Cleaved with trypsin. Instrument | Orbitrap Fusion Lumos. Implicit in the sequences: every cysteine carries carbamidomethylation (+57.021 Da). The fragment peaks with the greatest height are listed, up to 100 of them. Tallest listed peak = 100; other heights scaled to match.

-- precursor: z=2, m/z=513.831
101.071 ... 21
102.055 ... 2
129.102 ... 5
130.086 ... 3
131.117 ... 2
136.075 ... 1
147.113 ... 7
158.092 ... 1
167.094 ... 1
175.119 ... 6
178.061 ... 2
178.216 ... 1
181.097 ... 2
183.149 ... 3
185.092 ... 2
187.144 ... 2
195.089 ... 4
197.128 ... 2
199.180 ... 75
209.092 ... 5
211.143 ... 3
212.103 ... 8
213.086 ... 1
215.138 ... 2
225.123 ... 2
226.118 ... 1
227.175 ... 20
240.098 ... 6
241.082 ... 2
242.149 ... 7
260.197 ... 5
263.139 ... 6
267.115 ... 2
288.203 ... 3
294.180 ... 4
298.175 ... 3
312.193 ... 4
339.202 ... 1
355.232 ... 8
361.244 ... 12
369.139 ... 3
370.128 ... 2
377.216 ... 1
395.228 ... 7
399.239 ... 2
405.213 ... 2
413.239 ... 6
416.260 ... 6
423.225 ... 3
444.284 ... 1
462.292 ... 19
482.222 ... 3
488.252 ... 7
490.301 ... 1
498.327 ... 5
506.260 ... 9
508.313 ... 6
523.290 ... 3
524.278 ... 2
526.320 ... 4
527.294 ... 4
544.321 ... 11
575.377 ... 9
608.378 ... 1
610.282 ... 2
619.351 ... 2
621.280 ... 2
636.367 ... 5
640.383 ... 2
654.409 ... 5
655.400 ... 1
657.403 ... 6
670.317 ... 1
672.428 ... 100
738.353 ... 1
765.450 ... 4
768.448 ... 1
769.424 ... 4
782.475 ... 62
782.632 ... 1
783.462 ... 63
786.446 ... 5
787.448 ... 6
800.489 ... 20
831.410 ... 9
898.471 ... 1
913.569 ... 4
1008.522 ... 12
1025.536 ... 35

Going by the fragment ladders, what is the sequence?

The precursor, m/z 513.831 with charge state 2+, has neutral mass 1025.647 Da.

Series: y; read from: C-terminus; start: water plus a proton (19.018):
y1 147.113: +128.095 = K
y2 260.197: +113.084 = L/I
y3 361.244: +101.047 = T
y4 462.292: +101.048 = T
y5 575.377: +113.085 = L/I
y6 672.428: +97.051 = P
y7 800.489: +128.061 = Q
y8 913.569: +113.080 = L/I
What is left from the last y ion to MH+: 113.09 = L/I

With a proton (1.007) as the starting point, the b ladder from the N-terminus reads:
b2 227.175: +226.168 = perhaps L/I + L/I
b3 355.232: +128.057 = Q

Record: peptide LIQPLTTLK, matched; mass 1025.648 Da, calculated. These steps cannot tell L from I.

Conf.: 99%
Identified fragments:
672.428: y6
199.180: a2
783.462: y7-NH3
782.475: y7-H2O
101.071: imm. Q
227.175: b2
800.489: y7
462.292: y4
361.244: y3
575.377: y5
355.232: b3
147.113: y1
242.149: int. IQ
413.239: int. PLTT
260.197: y2
129.102: y1-H2O
913.569: y8
526.320: int. PLTTL
294.180: int. PLT-H2O
312.193: int. PLT
130.086: y1-NH3
211.143: int. PL
183.149: int. PL-CO
215.138: int. LT
187.144: int. LT-CO
197.128: int. LT-H2O
339.202: int. IQP
444.284: y4-H2O
655.400: y6-NH3
226.118: int. QP